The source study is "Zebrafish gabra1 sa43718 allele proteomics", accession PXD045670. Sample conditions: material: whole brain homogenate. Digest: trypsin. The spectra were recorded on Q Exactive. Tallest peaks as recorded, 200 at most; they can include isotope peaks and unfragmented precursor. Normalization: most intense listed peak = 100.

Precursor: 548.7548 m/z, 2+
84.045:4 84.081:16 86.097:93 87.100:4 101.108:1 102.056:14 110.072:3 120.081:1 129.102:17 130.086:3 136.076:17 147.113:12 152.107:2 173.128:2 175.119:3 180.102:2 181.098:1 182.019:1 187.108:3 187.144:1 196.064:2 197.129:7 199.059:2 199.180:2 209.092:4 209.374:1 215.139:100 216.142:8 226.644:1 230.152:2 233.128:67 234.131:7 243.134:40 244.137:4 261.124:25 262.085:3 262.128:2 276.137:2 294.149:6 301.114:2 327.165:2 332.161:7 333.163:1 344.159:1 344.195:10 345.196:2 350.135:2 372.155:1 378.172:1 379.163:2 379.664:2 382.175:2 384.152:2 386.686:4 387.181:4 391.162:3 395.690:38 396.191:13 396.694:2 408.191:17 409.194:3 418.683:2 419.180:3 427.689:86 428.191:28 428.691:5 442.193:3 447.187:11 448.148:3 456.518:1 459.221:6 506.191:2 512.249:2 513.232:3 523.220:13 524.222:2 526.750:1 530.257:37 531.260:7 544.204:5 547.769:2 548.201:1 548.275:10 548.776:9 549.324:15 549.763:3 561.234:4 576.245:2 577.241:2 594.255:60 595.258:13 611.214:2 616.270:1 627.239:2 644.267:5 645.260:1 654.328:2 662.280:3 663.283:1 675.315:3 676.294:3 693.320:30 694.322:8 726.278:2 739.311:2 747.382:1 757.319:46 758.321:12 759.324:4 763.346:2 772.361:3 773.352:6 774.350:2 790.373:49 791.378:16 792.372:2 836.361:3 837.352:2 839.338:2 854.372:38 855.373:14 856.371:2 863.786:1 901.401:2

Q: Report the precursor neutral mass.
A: 1095.495 Da [(m/z − 1.00728) × 2].

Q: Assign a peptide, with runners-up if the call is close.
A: LEPYADNM[+15.9949]K (prob. 0.99)

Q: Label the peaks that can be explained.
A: 147.11 y1 | 294.15 y2 | 408.19 y3 | 523.22 y4 | 594.26 y5 | 757.32 y6 | 379.16 y6^2 | 854.37 y7 | 427.69 y7^2 | 243.13 b2 | 129.10 y1-H2O | 130.09 y1-NH3 | 230.15 y2-CH4SO | 276.14 y2-H2O | 344.20 y3-CH4SO | 391.16 y3-NH3 | 459.22 y4-CH4SO | 506.19 y4-NH3 | 530.26 y5-CH4SO | 576.25 y5-H2O | 693.32 y6-CH4SO | 739.31 y6-H2O | 790.37 y7-CH4SO | 836.36 y7-H2O | 837.35 y7-NH3 | 395.69 y7-CH4SO^2 | 418.68 y7-H2O^2 | 419.18 y7-NH3^2 | 215.14 a2 | 233.13 internal-PY-CO | 261.12 internal-PY | 262.09 internal-NM[+15.9949] | 301.11 internal-ADN | 332.16 internal-PYA | 350.14 internal-YAD | 447.19 internal-PYAD | 448.15 internal-ADNM[+15.9949] | 561.23 internal-PYADN | 84.05 Imm-E-H2O | 84.08 Imm-K-NH3 | 86.10 Imm-L/I | 101.11 Imm-K | 102.06 Imm-E | 136.08 Imm-Y | 87.10 Imm-L/I+i | 216.14 a2+i | 234.13 internal-PY-CO+i | 244.14 b2+i | 262.13 internal-PY+i | 333.16 internal-PYA+i | 345.20 y3-CH4SO+i | 379.66 y6^2+i | 396.19 y7-CH4SO^2+i | 396.69 y7-CH4SO^2+2i | 409.19 y3+i | 428.19 y7^2+i | 428.69 y7^2+2i | 524.22 y4+i | 531.26 y5-CH4SO+i | 595.26 y5+i | 694.32 y6-CH4SO+i | 758.32 y6+i | 759.32 y6+2i | 791.38 y7-CH4SO+i | 855.37 y7+i | 856.37 y7+2i

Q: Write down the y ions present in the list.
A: y1, y2, y3, y4, y5, y6 and y7.

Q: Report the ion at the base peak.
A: The peak at m/z 215.139 is assigned to a2, which represents the first 2 residues (LE), charge 1+, minus CO.

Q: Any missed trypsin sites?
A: No missed cleavages.

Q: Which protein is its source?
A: Apolipoprotein A-IV b, tandem duplicate 2 isoform X1 (apoa4b.2, A0AC58HH79), residues 177 to 185; the same sequence is also encoded elsewhere (other genes: 2).